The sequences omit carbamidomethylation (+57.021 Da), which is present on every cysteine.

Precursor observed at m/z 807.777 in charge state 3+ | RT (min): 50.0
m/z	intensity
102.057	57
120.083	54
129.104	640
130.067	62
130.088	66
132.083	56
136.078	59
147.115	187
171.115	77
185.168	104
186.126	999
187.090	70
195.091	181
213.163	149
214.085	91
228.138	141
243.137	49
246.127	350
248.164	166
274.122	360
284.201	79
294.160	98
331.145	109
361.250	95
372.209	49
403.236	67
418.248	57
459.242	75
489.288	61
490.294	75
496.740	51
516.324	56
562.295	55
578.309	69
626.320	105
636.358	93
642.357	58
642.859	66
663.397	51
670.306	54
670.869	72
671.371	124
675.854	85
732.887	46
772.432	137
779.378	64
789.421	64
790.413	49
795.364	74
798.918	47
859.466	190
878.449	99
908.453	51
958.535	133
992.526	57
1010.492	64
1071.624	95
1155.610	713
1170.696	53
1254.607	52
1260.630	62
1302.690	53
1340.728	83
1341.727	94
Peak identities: y1+ +K 147.115, y7+ 772.432, y8+ +S 859.466, y9+ +V 958.535, y10+ +L 1071.624, y11+ +V 1170.696, b2+ +GH 195.091, b3+ +V 294.160, b7+ 670.306, b11+ 1010.492, b12++ +L 562.295, b13++ +Q 626.320, b14++ +V 675.854, y1-H2O+ 129.104, y1-NH3+ 130.088, b11-H2O++ 496.740, imm. E 102.057
Proposed peptides:
  GHVGATM[+15.9949]PGSVLQVLVSPGDKVEK (highly likely, 90%)
PTMs: oxidation on M7
Observed mass: 2420.309 Da
Another precursor seems to contribute: SWGKPYEYLELTK, charge 2, m/z 807.43; its peaks: y2+ 248.164, b2+ 274.122, b3+ 331.145, y3+ 361.250, b4+ 459.242, y4+ 490.294, y9+ 1155.610, y11+ 1340.728

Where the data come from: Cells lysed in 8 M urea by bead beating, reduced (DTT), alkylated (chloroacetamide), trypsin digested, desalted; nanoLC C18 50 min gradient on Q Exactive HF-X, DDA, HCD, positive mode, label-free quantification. The sample: material: bacterial cells; medium: meat simulation medium; time: exponential growth phase. Proteolysis: trypsin. Which instrument and fragmentation? Q Exactive HF-X and HCD.